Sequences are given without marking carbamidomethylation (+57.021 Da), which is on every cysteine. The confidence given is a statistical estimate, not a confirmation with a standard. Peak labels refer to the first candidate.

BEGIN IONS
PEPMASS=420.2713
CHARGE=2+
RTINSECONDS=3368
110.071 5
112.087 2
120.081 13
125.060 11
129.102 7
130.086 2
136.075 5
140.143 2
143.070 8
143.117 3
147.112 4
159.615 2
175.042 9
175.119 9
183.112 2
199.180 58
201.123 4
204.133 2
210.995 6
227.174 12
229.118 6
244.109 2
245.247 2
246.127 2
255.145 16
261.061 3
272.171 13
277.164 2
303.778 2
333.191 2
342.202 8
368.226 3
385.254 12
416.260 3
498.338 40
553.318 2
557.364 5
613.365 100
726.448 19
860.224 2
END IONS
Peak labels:
  175.119 y1 +R
  272.171 y2 +P
  385.254 y3 +L
  498.338 y4 +I
  613.365 y5 +D
  726.448 y6 +L
  227.174 b2 +LL
  342.202 b3 +D
  255.145 y2-NH3
  368.226 y3-NH3
  199.180 a2
  201.123 internal-LD-CO
  229.118 internal-LD
  112.087 R-NH3 immonium
Match: LLDILPR
Posterior probability: 0.80
Other possibilities: LLDLLPR (prob. 0.15)
The sequence fits with Ile and with Leu.
Observed mass: 838.528 Da

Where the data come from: Sampled organism(s): Actinia fragacea. Sample details: material: nematocysts; extract: SDT buffer protein extract, trypsin digest. Protease used: trypsin. The experiment used Q Exactive HF as its mass spectrometer.